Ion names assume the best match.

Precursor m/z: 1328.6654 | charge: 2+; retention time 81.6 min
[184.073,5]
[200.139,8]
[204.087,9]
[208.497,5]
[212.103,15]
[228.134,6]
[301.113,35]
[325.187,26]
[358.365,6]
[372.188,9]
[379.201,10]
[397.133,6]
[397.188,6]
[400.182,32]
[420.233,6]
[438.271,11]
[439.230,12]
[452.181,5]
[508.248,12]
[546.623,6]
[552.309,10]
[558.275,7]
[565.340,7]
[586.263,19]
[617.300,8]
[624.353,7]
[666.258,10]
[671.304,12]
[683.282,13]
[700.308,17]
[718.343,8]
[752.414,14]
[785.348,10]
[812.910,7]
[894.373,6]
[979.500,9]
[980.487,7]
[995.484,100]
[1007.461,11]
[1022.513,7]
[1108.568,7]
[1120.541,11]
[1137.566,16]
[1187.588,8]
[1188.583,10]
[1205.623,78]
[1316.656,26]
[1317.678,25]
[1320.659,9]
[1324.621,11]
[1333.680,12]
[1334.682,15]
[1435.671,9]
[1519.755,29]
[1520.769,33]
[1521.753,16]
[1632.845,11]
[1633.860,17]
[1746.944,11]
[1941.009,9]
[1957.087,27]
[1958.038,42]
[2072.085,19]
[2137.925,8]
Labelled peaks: 379.201 y3; 508.248 y4; 671.304 y5; 785.348 y6; 995.484 y8; 1108.568 y9; 1205.623 y10; 1333.680 y11; 1519.755 y12; 1632.845 y13; 301.113 b3; 400.182 b4; 586.263 b5; 700.308 b6; 1137.566 b10; 1316.656 y11-17; 683.282 b6-17; 894.373 b8-17; 1007.461 b9-17; 1120.541 b10-17; 372.188 a4; 200.139 internal QV-28; 212.103 internal NP; 228.134 internal QV; 325.187 internal PNL; 438.271 internal PNLL; 439.230 internal NPNL; 624.353 internal PNLLW; 718.343 internal PLNYET; 1334.682 y11 13C; 1520.769 y12 13C; 1633.860 y13 13C
Ranked matches: {"GDQVWNPNLLWQPIPLNYETMK": "99%"}
Modified residues: none
Molecular formula: C123H182N30O34S
Calculated monoisotopic mass: 2655.3155 Da
Intensity explained: 65%
Cleavages seen: 14 of 21
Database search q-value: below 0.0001
Species: Diaphorina citri
Neutral mass: 2655.316 Da
Stretches of unproven order: G1-Q3, P7-L9, P15-L16, T20-K22

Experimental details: The sample derives from Diaphorina citri. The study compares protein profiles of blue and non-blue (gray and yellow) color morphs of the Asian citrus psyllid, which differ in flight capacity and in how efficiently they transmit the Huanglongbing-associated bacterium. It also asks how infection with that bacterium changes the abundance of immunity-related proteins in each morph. Whole psyllids cryoground, TCA/acetone precipitation, urea/TEAB resuspension, DTT reduction, MMTS alkylation, trypsin digestion, MCX SPE cleanup; LC-MS/MS on a Q Exactive. Enzyme used for proteolysis: trypsin. Instrument: Q Exactive.